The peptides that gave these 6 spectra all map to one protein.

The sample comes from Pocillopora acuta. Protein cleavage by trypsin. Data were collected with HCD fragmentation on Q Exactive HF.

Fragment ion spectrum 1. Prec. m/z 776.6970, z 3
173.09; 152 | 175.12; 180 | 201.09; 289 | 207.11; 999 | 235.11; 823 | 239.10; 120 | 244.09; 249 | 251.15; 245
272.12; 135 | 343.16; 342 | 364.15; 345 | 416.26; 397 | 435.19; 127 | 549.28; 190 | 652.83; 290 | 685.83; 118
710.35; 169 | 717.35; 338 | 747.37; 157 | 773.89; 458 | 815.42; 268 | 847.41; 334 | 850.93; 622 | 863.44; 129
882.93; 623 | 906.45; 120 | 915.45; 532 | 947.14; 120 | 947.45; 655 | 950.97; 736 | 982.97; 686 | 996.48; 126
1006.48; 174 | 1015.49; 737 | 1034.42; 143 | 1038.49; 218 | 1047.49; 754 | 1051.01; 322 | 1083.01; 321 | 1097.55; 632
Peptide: YAEAEAM(ox)IESLRSSNEDLQR 0.99
Peak identities: a2 (207.11); b2 (235.11); y18++ (1047.49); y18-CH4SO++ (1015.49); y17-CH4SO++ (950.97); y17++ (982.97); y16++ (947.45); y15++ (882.93); y15-CH4SO++ (850.93); y16-CH4SO++ (915.45); y13++ (773.89); y3 (416.26); b3 (364.15); y12++ (717.35); y14++ (847.41); y19-CH4SO++ (1051.01); y19++ (1083.01); y11++ (652.83); int. AE (201.09); y14-CH4SO++ (815.42); int. NE (244.09); y18-H2O++ (1038.49); y1 (175.12); int. AE-CO (173.09); int. AEA (272.12); b4 (435.19)

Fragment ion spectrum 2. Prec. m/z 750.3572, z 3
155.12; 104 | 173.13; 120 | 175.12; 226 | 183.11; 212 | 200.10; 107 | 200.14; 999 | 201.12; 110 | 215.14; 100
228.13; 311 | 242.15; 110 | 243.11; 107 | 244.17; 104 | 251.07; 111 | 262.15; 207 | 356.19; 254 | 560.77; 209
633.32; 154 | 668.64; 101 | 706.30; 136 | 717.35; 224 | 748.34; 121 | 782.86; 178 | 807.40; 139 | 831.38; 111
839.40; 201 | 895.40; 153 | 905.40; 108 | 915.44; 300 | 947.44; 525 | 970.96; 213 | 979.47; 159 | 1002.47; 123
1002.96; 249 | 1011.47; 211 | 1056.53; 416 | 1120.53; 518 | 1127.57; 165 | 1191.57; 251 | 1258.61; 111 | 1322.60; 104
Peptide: NLQSELNQMAPKM(ox)DELESR 0.99
Peak identities: a2 (200.14); y16++ (947.44); y9 (1120.53); y9-CH4SO (1056.53); b2 (228.13); y16-CH4SO++ (915.44); b3 (356.19); y10 (1191.57); y17-NH3++ (1002.96); y1 (175.12); y17++ (1011.47); y9++ (560.77); y2 (262.15); y14++ (839.40); y13++ (782.86); y10-CH4SO (1127.57); y17-CH4SO++ (979.47); y5 (633.32); y7 (895.40); y14-CH4SO++ (807.40); y17-H2O++ (1002.47); y6 (748.34); y7-CH4SO (831.38); y11-CH4SO (1258.61); int. LQ (242.15); int. NQ (243.11); y11 (1322.60)

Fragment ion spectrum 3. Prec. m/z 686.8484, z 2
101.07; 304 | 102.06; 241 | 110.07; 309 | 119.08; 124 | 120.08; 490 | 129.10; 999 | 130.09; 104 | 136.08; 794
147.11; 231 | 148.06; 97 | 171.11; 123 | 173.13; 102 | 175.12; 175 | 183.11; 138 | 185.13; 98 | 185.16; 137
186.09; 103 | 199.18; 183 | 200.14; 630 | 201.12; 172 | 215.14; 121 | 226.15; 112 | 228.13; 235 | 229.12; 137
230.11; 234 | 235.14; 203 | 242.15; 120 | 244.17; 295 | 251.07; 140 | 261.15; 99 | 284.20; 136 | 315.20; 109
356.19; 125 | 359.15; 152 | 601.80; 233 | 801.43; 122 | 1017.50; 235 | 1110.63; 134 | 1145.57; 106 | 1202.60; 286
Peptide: NLQSELNQMAPK 0.99
Peak identities: y1-H2O (129.10); a2 (200.14); imm. Q (101.07); y2 (244.17); imm. E (102.06); b2 (228.13); y9 (1017.50); y1 (147.11); b3 (356.19); y7 (801.43); y2-H2O (226.15); y3 (315.20); y10 (1145.57); y1-NH3 (130.09)

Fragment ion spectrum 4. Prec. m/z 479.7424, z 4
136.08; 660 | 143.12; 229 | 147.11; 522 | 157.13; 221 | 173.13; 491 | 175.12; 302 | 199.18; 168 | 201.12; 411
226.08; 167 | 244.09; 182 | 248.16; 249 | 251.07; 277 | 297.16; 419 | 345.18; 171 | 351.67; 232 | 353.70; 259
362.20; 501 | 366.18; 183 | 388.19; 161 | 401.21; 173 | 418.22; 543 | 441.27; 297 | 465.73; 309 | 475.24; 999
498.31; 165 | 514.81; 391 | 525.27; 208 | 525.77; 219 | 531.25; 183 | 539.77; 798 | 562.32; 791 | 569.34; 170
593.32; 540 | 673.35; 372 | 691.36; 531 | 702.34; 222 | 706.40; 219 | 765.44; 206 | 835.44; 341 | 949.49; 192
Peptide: ARIHDLENEFESINTK 0.99
Peak identities: b8++ (475.24); b9++ (539.77); y5 (562.32); b7++ (418.22); b5 (593.32); y6 (691.36); y1 (147.11); y3 (362.20); int. SI-CO (173.13); b5++ (297.16); int. SI (201.12); y6-H2O (673.35); b7 (835.44); b6++ (353.70); y2 (248.16); b6 (706.40); b8 (949.49); b9-NH3++ (531.25); int. IHD (366.18); int. EN (244.09); y3-NH3 (345.18); int. EN-H2O (226.08)

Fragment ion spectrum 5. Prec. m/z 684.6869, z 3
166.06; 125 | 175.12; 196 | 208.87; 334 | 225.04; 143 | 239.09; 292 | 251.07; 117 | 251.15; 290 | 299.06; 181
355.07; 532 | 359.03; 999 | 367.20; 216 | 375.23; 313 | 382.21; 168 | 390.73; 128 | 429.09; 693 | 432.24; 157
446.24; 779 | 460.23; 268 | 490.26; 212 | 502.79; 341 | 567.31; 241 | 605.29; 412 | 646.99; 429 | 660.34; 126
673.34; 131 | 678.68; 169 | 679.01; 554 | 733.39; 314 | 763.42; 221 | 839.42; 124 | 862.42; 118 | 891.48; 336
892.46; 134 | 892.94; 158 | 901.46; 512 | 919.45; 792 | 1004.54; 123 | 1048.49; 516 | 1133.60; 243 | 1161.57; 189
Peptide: LHDRIQQLEGEKDDLSR 0.99
Peak identities: y8 (919.45); b7++ (446.24); parent-NH3+++ (679.01); y9 (1048.49); y15++ (901.46); y16+++ (646.99); y5 (605.29); b8++ (502.79); b7 (891.48); y6 (733.39); y3 (375.23); b2 (251.15); y8++ (460.23); b9 (1133.60); b9++ (567.31); b6 (763.42); y6++ (367.20); y4 (490.26); y1 (175.12); y10 (1161.57); parent-H2O+++ (678.68); b6++ (382.21); y15-NH3++ (892.94); y15-H2O++ (892.46); b11++ (660.34); b14++ (839.42); y7 (862.42)

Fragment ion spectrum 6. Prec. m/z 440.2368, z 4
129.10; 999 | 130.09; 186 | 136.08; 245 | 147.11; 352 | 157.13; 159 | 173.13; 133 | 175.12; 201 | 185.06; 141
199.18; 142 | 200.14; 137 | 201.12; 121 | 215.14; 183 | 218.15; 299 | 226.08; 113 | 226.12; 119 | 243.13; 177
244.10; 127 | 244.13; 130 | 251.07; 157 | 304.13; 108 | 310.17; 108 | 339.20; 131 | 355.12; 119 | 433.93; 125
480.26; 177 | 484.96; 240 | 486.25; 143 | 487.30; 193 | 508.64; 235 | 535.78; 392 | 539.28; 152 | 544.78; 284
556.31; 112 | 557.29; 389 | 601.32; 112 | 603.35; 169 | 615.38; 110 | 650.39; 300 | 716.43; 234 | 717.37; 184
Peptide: DKIEALENELQKEAK 0.99
Peak identities: y1-H2O (129.10); y9-H2O++ (535.78); b5 (557.29); y1 (147.11); y2 (218.15); y9++ (544.78); y6 (716.43); y1-NH3 (130.09); int. IE-CO (215.14); int. IE (243.13); y8++ (480.26); y5 (603.35); b5-H2O (539.28); b4 (486.25); y2-H2O (200.14); b3-H2O (339.20); b2 (244.13); int. EN (244.10); y2-NH3 (201.12); b2-H2O (226.12); int. EN-H2O (226.08); y10++ (601.32)

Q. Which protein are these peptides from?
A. Uncharacterized protein (pdam_00001018, A0A3M6T619, Pocillopora damicornis).